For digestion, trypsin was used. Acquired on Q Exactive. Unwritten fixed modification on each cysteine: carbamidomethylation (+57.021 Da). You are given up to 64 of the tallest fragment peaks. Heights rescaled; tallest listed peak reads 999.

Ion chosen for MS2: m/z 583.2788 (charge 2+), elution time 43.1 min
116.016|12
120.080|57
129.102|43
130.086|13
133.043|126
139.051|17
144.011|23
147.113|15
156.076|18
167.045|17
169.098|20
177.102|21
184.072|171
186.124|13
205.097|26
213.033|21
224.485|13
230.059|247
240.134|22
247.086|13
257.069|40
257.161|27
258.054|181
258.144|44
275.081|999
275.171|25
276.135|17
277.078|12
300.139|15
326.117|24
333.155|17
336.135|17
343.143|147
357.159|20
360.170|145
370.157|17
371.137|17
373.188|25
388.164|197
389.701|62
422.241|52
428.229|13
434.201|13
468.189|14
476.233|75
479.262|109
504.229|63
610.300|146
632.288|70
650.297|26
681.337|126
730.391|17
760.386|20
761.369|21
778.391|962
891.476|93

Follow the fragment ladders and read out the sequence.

The precursor sits at m/z 583.2788 with charge 2+, so the neutral mass is 1164.543 Da.

y series, C-terminal residue first, counted from water plus a proton (19.018):
y1 147.113: +128.095 = K
y2 275.171: +128.058 = Q
y3 422.241: +147.070 = F
y4 479.262: +57.021 = G
y5 610.300: +131.038 = M
y6 681.337: +71.037 = A
y7 778.391: +97.054 = P
y8 891.476: +113.085 = L/I
Taking the last y ion from MH+ leaves 274.07 = a gap consistent with C(+57.02) + N

b-ion ladder, read starting at the N-terminus, from a single proton (1.007):
b2 275.081: +274.074 = a gap consistent with C(+57.02) + N
b3 388.164: +113.083 = L/I

These singly charged ions give only part of the sequence: <gap 274.074>LPAMGFQK. Leu and Ile weigh the same, so both are written L.

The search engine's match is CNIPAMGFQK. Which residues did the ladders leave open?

C[+57.0215]N accounts for the 274.074 gap (calc. 274.074).
The whole peptide comes to 1164.542 Da, against 1164.543 measured.

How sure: very high, 99%
Assignments: 147.113 = y1 | 275.171 = y2 | 422.241 = y3 | 479.262 = y4 | 610.300 = y5 | 681.337 = y6 | 778.391 = y7 | 389.701 = y7++ | 891.476 = y8 | 275.081 = b2 | 388.164 = b3 | 129.102 = y1-H2O | 130.086 = y1-NH3 | 257.161 = y2-H2O | 258.144 = y2-NH3 | 761.369 = y7-NH3 | 257.069 = b2-H2O | 258.054 = b2-NH3 | 370.157 = b3-H2O | 371.137 = b3-NH3 | 468.189 = b4-NH3 | 133.043 = a1 | 247.086 = a2 | 360.170 = a3 | 169.098 = internal PA | 177.102 = internal GF-CO | 205.097 = internal GF | 276.135 = internal FQ | 300.139 = internal PAM | 333.155 = internal GFQ | 336.135 = internal MGF | 357.159 = internal PAMG | 504.229 = internal PAMGF | 632.288 = internal PAMGFQ | 120.080 = Imm-F